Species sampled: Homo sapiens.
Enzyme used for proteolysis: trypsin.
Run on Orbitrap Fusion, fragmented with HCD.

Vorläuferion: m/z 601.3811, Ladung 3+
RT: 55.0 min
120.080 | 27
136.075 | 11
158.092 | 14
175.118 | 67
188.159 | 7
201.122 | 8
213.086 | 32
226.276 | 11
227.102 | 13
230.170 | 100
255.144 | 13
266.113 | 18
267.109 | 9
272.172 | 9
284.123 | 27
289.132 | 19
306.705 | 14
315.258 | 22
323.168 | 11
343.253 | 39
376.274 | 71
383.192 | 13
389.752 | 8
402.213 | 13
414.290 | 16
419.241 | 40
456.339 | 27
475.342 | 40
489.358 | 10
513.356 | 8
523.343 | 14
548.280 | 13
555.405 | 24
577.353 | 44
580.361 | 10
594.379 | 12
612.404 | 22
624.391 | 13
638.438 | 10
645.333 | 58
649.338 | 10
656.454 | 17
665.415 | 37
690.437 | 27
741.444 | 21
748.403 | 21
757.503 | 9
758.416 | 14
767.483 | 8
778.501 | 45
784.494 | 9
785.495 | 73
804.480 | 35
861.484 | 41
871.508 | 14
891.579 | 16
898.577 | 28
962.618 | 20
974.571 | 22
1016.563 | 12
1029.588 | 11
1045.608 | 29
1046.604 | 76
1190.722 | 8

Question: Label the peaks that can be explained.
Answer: 376.274 = y1, 475.342 = y2, 612.404 = y3, 306.705 = y3²⁺, 741.444 = y4, 594.379 = b4, 665.415 = b5, 778.501 = b6, 891.579 = b7, 962.618 = b8, 1190.722 = b10, 624.391 = y10-H2O²⁺, 230.170 = tag ion

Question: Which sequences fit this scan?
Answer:
1. (tmt)-PPLGALLAVEHVK(tmt)	99%

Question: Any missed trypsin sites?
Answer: The peptide contains none.